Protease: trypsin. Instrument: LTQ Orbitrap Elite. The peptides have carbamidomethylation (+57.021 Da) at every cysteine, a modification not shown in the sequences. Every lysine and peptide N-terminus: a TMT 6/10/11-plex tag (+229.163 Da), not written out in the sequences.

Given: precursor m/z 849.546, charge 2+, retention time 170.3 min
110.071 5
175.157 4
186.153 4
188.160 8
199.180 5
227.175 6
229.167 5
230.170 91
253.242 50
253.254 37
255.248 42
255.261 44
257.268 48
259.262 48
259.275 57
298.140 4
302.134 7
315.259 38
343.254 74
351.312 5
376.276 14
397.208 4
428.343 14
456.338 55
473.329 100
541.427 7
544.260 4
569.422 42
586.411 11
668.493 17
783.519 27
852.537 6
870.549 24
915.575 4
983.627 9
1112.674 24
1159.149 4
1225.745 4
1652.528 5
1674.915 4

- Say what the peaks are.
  [(376.276, "y1 +K"), (473.329, "y2 +P"), (586.411, "y3 +I"), (915.575, "y6 +SLE"), (343.254, "b1 +L"), (456.338, "b2 +I"), (569.422, "b3 +I"), (668.493, "b4 +V"), (783.519, "b5 +D"), (870.549, "b6 +S"), (983.627, "b7 +L"), (1112.674, "b8 +E"), (852.537, "b6-H2O"), (315.259, "a1"), (428.343, "a2"), (541.427, "a3"), (199.180, "int II-CO"), (227.175, "int II"), (302.134, "int VDS"), (230.170, "tag ion")]

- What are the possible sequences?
  LIIVDSLEIPK, probability 99%

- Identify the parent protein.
  Large ribosomal subunit protein uL4m (MGAL_10B058486, A0A8B6FPT9), residues 294 to 304.

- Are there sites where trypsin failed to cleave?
  No missed sites.

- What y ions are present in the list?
  y1, y2, y3 and y6.

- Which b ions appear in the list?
  b1, b2, b3, b4, b5, b6, b7 and b8.